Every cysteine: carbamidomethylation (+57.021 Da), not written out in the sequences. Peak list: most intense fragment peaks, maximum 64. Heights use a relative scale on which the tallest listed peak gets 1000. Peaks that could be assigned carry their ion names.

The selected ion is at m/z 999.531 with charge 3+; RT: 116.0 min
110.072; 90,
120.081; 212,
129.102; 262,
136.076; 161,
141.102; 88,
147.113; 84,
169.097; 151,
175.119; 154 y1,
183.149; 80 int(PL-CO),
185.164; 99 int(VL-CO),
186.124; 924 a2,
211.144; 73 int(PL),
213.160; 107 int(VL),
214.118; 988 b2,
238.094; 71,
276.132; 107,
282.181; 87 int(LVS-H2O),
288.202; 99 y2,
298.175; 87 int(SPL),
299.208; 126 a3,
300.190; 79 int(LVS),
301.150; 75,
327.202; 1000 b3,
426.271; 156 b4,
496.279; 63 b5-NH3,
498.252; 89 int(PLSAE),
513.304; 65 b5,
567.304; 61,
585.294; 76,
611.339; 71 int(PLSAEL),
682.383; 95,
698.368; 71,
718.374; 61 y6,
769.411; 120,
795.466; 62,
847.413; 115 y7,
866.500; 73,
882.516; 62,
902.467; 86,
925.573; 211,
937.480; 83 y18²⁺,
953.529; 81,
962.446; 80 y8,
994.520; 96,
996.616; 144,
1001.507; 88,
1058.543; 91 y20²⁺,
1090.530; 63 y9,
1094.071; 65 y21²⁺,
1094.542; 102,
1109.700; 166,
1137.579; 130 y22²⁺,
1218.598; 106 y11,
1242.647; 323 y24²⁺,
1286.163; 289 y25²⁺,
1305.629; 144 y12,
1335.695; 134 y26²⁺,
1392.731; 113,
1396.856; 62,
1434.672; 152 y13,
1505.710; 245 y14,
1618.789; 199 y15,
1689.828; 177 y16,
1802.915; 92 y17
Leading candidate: NVLVSPLSAELALALAESGAKDETAEEIR
Posterior probability: 0.99
Modifications: none
Formula: C129H218N34O47
Calculated mass: 2995.5714 Da
Bond coverage: 21 of 28
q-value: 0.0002
Organism: Tenebrio molitor
Residues the ladder does not order: N1-V2, P6-L7, E10-L11, G19-A20, T24-E27

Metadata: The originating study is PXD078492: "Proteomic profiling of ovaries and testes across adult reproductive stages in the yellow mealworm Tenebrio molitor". Species: Tenebrio molitor. The digesting enzyme was trypsin. Mass spectrometer: Q Exactive HF. Fragmentation method: HCD.